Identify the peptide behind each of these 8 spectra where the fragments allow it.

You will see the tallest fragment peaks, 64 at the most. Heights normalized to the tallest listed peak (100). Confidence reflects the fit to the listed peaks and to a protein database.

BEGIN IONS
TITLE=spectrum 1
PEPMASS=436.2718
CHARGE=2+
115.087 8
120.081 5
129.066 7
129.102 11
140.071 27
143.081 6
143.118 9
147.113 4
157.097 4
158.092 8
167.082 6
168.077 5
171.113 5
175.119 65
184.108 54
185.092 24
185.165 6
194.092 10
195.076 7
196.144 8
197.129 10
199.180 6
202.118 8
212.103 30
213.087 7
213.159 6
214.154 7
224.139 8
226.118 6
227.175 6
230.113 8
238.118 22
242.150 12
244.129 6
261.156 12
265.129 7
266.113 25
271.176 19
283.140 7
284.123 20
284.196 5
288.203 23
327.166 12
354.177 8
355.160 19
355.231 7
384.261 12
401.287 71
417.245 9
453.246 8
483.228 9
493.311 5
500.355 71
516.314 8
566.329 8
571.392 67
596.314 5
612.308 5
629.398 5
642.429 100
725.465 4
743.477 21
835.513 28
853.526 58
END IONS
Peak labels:
y1 175.119
y2 288.203
y3 401.287
y4 500.355
y5 571.392
y6 642.429
y7 743.477
b2 230.113
y1-NH3 158.092
y2-NH3 271.176
y3-NH3 384.261
y7-H2O 725.465
b2-H2O 212.103
b2-NH3 213.087
b3-H2O 283.140
b3-NH3 284.123
b4-H2O 354.177
b4-NH3 355.160
b5-H2O 453.246
b6-H2O 566.329
a2 202.118
int. AA-CO 115.087
int. AA 143.081
int. AV-CO 143.118
int. AV 171.113
int. VL-CO 185.165
int. LL-CO 199.180
int. VL 213.159
int. TAA-H2O 226.118
int. LL 227.175
int. AAV 242.150
int. TAA 244.129
int. AVL 284.196
Assignment: QTAAVLLR
Probability correct: 99%
Close rivals: -
Modifications: none
Calculated mass: 870.5287 Da
Cleavages seen: 7 of 7
Neutral mass: 870.529 Da

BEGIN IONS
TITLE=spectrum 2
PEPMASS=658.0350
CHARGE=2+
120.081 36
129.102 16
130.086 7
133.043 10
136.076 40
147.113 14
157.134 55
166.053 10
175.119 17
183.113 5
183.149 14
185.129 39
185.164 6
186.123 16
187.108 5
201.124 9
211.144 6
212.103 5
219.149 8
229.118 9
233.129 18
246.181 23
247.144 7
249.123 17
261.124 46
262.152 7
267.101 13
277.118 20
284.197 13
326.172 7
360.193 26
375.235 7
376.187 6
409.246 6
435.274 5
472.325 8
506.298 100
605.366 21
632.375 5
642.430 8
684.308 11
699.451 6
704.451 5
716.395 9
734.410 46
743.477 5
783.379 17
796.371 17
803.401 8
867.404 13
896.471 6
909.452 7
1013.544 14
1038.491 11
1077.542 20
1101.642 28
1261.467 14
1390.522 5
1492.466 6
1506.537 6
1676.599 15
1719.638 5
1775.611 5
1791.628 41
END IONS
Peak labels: none made
Assignment: none found
Neutral mass: 1314.055 Da

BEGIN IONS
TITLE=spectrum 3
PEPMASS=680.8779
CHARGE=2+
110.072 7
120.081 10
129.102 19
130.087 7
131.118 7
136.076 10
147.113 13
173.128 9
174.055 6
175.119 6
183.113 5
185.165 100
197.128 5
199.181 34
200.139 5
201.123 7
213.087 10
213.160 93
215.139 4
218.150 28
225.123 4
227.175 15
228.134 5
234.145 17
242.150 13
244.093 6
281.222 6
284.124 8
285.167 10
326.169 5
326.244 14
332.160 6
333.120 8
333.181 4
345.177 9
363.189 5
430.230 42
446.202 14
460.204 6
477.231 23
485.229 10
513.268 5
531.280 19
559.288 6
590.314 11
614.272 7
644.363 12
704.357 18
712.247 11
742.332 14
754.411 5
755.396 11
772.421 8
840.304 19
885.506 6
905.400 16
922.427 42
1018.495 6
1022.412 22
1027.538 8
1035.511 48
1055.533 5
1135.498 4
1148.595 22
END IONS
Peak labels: none made
Assignment: not identified
Neutral mass: 1359.741 Da

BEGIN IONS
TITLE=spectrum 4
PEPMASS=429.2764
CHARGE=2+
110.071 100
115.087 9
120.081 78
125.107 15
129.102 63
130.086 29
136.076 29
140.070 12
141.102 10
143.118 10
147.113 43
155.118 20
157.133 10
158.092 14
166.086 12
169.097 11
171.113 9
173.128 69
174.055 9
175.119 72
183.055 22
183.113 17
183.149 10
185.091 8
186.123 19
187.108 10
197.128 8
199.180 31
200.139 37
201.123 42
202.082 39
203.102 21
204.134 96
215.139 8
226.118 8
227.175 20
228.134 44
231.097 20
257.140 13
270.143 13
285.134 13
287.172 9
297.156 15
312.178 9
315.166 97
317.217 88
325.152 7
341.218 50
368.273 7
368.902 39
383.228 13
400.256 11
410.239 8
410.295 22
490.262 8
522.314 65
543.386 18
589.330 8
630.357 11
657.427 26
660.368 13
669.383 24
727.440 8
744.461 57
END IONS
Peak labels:
y1 147.113
y2 204.134
y3 317.217
y5 543.386
y6 657.427
y7 744.461
b2 201.123
b3 315.166
y1-H2O 129.102
y1-NH3 130.086
y2-H2O 186.123
y2-NH3 187.108
y7-NH3 727.440
b2-H2O 183.113
b3-H2O 297.156
b4-H2O 410.239
a2 173.128
a3 287.172
int. NIL 341.218
Assignment: LSNILIGK
Probability correct: 90%
Close rivals: -
Modifications: none
Calculated mass: 856.5382 Da
Cleavages seen: 6 of 7
Neutral mass: 856.538 Da

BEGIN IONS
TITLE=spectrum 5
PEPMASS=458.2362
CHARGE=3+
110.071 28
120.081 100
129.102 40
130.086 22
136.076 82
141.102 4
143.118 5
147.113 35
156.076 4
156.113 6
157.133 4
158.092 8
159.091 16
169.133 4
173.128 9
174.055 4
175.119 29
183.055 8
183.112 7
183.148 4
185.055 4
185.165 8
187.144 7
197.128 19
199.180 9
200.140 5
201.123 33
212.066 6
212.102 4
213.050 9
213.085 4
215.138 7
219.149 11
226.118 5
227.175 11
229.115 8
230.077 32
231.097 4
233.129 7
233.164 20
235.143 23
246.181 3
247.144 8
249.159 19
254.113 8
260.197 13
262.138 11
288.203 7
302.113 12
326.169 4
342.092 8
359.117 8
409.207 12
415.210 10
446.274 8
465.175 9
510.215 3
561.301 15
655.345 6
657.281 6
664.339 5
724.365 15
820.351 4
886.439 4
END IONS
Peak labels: none made
Assignment: no peptide assigned
Neutral mass: 1371.687 Da

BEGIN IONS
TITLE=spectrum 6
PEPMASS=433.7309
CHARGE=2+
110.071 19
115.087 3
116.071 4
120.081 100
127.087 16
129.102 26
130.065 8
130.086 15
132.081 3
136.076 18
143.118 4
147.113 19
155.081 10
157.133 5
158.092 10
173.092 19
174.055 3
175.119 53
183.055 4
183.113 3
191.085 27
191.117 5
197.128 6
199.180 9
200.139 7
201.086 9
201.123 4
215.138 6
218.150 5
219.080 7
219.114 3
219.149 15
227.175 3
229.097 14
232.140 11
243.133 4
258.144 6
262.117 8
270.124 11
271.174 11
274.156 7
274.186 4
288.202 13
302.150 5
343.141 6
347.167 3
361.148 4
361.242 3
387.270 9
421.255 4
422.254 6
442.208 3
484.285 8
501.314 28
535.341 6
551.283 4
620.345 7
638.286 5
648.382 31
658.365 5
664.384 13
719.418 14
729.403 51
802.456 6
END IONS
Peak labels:
y1 175.119
y2 274.186
y3 421.255
y5 648.382
y6 719.418
b2 219.080
y1-NH3 158.092
b2-CH4SO 155.081
a2 191.085
F immonium 120.081
Assignment: M[Oxidation]ANLFVR
Probability correct: 75%
Close rivals: another sequence or form (confidence 25%)
Neutral mass: 865.447 Da

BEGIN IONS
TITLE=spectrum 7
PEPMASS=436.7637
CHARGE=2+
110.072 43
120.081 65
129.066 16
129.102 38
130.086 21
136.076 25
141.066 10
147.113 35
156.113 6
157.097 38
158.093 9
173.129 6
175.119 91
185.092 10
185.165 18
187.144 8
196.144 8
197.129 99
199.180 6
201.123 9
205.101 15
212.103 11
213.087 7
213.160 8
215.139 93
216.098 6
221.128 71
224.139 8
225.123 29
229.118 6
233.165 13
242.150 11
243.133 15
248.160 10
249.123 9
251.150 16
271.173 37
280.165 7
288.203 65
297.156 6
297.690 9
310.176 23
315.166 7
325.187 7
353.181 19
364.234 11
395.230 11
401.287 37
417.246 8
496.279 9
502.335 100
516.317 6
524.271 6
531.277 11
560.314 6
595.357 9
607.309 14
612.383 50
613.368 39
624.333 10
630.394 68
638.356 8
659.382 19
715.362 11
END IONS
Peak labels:
y1 175.119
y2 288.203
y3 401.287
y4 502.335
y5 630.394
b2 243.133
y1-NH3 158.093
y2-NH3 271.173
y5-H2O 612.383
y5-NH3 613.368
b2-H2O 225.123
b3-H2O 353.181
a2 215.139
int. LQ 242.150
Assignment: ELQTILR
Probability correct: 65%
Close rivals: ELQTLIR (confidence 10%); EIQTLIR (confidence 10%)
These differ only by I and L, which have the same mass.
Neutral mass: 871.513 Da

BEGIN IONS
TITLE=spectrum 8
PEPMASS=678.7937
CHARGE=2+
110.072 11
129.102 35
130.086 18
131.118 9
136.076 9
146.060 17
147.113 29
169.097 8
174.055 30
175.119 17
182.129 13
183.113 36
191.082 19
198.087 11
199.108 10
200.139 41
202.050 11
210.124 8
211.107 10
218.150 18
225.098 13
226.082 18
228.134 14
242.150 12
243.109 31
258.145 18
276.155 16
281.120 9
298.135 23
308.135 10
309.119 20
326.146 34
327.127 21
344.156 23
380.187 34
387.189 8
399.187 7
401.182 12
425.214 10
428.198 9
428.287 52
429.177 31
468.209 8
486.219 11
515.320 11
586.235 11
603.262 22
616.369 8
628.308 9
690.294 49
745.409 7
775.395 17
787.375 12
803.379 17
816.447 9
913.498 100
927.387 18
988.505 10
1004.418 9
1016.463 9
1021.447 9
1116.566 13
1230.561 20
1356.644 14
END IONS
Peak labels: none made
Assignment: not identified
Neutral mass: 1355.573 Da

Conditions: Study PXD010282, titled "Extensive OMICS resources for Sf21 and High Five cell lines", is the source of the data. Organisms in this study: Spodoptera frugiperda and Trichoplusia ni. Proteins were proteolysed with trypsin. Peaks come from MaxQuant's processed lists, in which most multiply charged fragments are given as 1+.